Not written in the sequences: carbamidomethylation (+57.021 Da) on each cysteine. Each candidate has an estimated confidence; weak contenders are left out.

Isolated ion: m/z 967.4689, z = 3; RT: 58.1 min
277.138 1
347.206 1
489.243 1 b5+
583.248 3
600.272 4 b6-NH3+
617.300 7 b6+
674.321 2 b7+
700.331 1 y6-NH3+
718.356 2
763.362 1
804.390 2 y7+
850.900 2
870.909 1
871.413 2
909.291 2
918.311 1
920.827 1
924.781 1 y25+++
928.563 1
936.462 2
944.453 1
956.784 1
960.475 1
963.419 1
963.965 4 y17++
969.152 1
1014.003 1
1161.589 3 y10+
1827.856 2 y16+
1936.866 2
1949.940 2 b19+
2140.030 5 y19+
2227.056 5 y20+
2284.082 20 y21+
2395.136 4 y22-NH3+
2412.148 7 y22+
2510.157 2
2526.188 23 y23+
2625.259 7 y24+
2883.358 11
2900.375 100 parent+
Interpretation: AGFVNQGSNVVQDHASQPLFSNVNENK (prob. 90%)
Mods: none
Monoisotopic mass: 2899.3849 Da
Explained intensity: 82%
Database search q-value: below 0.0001
From protein: Uridylate-specific endoribonuclease (endouc, A0A8D0DET6)

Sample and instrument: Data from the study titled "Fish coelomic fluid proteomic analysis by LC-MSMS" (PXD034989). The digest was prepared with trypsin. The data come from timsTOF Pro.